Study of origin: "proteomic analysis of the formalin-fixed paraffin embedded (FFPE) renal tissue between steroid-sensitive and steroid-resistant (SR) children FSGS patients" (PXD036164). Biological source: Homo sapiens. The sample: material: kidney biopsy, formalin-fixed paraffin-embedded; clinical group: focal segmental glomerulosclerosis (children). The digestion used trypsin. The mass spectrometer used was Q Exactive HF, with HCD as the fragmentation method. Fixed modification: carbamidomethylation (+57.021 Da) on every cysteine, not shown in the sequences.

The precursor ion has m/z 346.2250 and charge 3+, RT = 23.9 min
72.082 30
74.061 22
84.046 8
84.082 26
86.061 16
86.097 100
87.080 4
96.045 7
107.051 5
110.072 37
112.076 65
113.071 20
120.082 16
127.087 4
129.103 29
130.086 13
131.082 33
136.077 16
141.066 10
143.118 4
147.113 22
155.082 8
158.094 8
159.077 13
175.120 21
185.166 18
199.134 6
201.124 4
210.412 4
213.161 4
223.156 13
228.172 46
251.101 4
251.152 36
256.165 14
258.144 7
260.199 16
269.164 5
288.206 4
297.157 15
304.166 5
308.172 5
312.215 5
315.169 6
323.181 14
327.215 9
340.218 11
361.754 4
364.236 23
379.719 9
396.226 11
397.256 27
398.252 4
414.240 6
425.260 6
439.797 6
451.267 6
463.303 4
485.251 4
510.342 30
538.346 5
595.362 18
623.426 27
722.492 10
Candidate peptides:
1. GTK(fo)VILHLK (fairly high, 90%)
Elemental formula: C48H85N13O12
Error: +8.8 ppm
Share of listed intensity explained: 70%
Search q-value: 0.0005
Order not fixed by the main ion series: none
Peak identities:
- y1, 147.113
- y1++, 74.061
- y2, 260.199
- y3, 397.256
- y3++, 199.134
- y4, 510.342
- y5, 623.426
- y5++, 312.215
- y6, 722.492
- y6++, 361.754
- y7++, 439.797
- y8+++, 327.215
- b2, 159.077
- b3, 315.169
- b4, 414.240
- y1-H2O, 129.103
- y1-NH3, 130.086
- b2-H2O, 141.066
- b3-H2O, 297.157
- b4-H2O, 396.226
- a2, 131.082
- p-H2O+++, 340.218
- int VI-CO, 185.166
- int VI, 213.161
- int LH-CO, 223.156
- int K(fo)V-CO, 228.172
- int LH, 251.152
- int K(fo)V, 256.165
- int TK(fo), 258.144
- int ILH, 364.236
- int VILH, 463.303
- Imm-V, 72.082
- Imm-K-NH3, 84.082
- Imm-L/I, 86.097
- Imm-H, 110.072